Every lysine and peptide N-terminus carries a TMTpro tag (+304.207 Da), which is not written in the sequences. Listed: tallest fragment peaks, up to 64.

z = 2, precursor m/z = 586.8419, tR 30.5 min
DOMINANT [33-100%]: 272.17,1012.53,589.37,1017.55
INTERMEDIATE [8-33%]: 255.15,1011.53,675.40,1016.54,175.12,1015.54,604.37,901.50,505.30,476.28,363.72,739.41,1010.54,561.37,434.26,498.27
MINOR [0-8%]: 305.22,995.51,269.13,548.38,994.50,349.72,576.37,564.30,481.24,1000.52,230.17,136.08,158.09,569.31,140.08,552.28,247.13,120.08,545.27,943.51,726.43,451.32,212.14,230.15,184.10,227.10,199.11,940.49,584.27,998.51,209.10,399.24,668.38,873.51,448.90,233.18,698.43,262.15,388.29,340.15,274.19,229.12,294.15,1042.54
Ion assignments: 175.12 is y1 +R | 272.17 is y2 +P | 498.27 is y4 +PE | 569.31 is y5 +A | 668.38 is y6 +V | 739.41 is y7 +A | 434.26 is b1 +E | 505.30 is b2 +A | 604.37 is b3 +V | 675.40 is b4 +A | 901.50 is b6 +PE | 158.09 is y1-NH3 | 255.15 is y2-NH3 | 481.24 is y4-NH3 | 552.28 is y5-NH3 | 576.37 is a3 | 873.51 is a6 | 199.11 is int. PE-CO | 227.10 is int. PE | 305.22 is cleaved tag
Shortlist:
1) EAVAPEPR (90%)
Molecular formula: C45[13C]7H86N12[15N]2O16 | Precursor mass error: +14.5 ppm | Bond coverage: 6 of 7 | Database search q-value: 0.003 | Protein: Islet cell autoantigen 1 (Ica1, P97411) | Residues: 291-298 | Neutral mass: 1171.669 Da | Order not shown by the fragments: P5-E6

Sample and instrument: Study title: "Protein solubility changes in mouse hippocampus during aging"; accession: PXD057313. Species of origin: Mus musculus. Sample conditions: run type: fraction series; material: hippocampus; fraction: 14. Proteolytic enzyme: trypsin. Spectra were recorded on Orbitrap Exploris 480 using HCD fragmentation.